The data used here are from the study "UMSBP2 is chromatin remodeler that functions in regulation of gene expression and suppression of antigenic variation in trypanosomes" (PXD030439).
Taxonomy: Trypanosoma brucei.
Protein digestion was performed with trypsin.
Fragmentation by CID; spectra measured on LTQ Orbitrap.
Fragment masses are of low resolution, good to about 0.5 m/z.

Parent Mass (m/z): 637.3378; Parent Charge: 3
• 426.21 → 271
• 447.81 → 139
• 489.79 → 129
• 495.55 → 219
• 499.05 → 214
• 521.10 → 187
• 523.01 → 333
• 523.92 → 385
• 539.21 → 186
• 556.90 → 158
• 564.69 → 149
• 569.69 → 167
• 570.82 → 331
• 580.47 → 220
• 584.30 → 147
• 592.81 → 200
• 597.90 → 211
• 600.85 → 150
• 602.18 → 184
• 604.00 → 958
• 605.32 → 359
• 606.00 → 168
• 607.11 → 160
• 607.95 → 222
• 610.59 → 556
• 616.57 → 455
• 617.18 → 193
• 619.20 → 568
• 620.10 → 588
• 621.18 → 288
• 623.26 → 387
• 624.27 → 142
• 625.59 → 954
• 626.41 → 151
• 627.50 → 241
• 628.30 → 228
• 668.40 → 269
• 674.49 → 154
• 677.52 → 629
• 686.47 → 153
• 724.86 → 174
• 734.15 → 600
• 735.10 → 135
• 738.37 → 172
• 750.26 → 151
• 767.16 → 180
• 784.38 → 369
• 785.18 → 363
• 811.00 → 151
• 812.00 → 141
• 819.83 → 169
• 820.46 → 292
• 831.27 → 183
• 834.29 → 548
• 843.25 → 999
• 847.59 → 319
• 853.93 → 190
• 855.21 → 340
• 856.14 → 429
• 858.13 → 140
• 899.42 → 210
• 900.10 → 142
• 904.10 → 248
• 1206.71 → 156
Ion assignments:
y11++	604.00
y12++	677.52
y13++	734.15
y14++	784.38
y16++	855.21
y16+++	570.82
b5-H2O	426.21
y9++	499.05
y17++	899.42
y15++	819.83
y11	1206.71
y13+++ or y9-H2O++	489.79
Top candidate: LSAATIM[Oxidation]PLSNHAVQGQR
Estimated confidence: 99%
Could also be: none
Modifications: oxidation on M7
Formula: C80H136N26O26S
Monoisotopic mass: 1908.9840 Da
Explained intensity: 24%
Bond coverage: 8 of 17
From protein: GAF domain-containing protein (Tb05.30H13.220, Q57VD8)
Measured neutral mass: 1908.992 Da
Residues whose order the peaks leave open: P8-L9, S10-R18